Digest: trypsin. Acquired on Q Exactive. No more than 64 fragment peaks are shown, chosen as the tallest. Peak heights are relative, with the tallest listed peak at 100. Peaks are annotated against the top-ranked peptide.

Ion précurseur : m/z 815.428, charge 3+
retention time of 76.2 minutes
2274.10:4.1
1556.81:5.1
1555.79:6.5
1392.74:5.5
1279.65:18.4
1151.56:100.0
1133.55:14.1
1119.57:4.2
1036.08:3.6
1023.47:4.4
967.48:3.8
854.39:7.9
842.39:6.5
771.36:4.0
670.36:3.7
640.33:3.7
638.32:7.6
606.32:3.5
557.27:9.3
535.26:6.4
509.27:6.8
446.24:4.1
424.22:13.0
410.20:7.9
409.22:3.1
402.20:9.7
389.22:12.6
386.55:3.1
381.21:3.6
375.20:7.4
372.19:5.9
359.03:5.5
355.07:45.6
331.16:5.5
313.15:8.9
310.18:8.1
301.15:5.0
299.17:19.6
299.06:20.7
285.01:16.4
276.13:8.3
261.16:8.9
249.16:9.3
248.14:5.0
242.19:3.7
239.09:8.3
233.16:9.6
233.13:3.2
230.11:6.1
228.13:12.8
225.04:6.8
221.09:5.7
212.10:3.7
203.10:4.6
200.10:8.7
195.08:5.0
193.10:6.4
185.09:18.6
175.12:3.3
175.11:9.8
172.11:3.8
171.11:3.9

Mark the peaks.
| m/z | ion |
|---|---|
| 310.18 | y(2) +YK |
| 381.21 | y(3) +A |
| 509.27 | y(4) +Q |
| 638.32 | y(5) +E |
| 854.39 | y(7) +SE |
| 967.48 | y(8) +L |
| 1151.56 | y(10) +PS |
| 1279.65 | y(11) +K |
| 640.33 | y(11)(2+) |
| 1392.74 | y(12) +L |
| 1555.79 | y(13) +Y |
| 203.10 | b(2) +TT |
| 331.16 | b(3) +Q |
| 402.20 | b(4) +A |
| 1133.55 | y(10)-18 |
| 185.09 | b(2)-18 |
| 313.15 | b(3)-18 |
| 175.11 | a(2) |
| 171.11 | int(AV) |
| 172.11 | int(QA-28) |
| 200.10 | int(QA) |
| 212.10 | int(TQ-18) |
| 228.13 | int(VQ) |
| 230.11 | int(TQ) |
| 233.16 | int(FI-28) |
| 242.19 | int(LK) |
| 248.14 | int(QF-28) |
| 261.16 | int(FI) |
| 276.13 | int(QF) |
| 299.17 | int(QAV) |
| 301.15 | int(TQA) |
| 375.20 | int(VQF) |
| 389.22 | int(QFI) |
| 424.22 | int(FIY) |
| 446.24 | int(AVQF) |

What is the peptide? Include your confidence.
TTQAVQFIYLKPSLSEEQAYK (confidence 99%)

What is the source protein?
B3/4 domain protein (BG04_2730, A0A0B6ATV6), residues 178 to 198.